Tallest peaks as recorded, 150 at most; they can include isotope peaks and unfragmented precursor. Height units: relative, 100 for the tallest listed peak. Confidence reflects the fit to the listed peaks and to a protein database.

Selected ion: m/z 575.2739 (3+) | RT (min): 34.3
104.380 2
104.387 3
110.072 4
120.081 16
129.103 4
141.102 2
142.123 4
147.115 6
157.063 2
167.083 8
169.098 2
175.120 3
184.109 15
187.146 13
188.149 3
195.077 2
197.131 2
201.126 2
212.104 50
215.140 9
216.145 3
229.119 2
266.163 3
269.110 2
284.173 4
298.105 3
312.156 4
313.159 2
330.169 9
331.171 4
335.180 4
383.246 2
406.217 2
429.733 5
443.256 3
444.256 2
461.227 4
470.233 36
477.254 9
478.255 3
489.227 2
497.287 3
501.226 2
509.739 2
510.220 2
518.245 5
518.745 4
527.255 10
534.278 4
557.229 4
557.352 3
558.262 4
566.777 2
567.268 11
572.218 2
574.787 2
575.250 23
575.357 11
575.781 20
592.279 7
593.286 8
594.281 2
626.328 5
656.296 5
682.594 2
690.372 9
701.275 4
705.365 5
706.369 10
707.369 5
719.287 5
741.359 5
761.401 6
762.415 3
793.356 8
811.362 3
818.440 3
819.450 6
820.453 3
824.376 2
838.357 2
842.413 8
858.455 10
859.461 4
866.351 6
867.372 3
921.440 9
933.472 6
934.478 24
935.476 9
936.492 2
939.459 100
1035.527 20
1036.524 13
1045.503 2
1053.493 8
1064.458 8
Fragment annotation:
175.120 → y1
534.278 → y4
690.372 → y6
761.401 → y7
858.455 → y8
429.733 → y8^2
269.110 → b2
572.218 → b5
719.287 → b6
866.351 → b7
701.275 → b6-18
838.357 → a7
110.072 → imm H
120.081 → imm F
859.461 → y8 isotope
Candidates:
#1 HMESSFFPAGVIMN[+0.9840]R, 0.75
#2 anything else, 0.25

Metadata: Recorded for this sample: material: cells; genotype: wild type; treatment: electron donor: methanol; dose: 20 mM; medium: sulfate basal medium with cobalt and vitamin B12; time: mid-exponential phase. Digestion of the proteins employed trypsin. Instrument used: Orbitrap Exploris 480. Fragmentation used: HCD.